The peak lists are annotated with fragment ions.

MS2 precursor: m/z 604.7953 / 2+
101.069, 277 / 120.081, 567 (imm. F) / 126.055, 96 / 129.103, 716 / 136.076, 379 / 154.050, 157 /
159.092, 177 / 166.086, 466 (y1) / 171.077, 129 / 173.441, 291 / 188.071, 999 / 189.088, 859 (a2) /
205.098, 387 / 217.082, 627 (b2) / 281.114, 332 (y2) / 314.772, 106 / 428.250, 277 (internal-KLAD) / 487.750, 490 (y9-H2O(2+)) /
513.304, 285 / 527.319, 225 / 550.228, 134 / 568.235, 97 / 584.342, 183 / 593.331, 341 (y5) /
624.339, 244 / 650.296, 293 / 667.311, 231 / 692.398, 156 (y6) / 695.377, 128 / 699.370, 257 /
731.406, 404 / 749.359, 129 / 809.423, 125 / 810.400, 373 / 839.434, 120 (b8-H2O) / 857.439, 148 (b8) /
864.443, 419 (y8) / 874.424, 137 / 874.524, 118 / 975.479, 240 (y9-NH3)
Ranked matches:
1. SEQGDVKLADF (0.99)
Matched intensity: 42%
Cleavages seen: 7 of 10
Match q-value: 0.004

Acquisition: Sample organism: Homo sapiens. No protease digestion was performed before the peptides were measured. MS used: Orbitrap Fusion.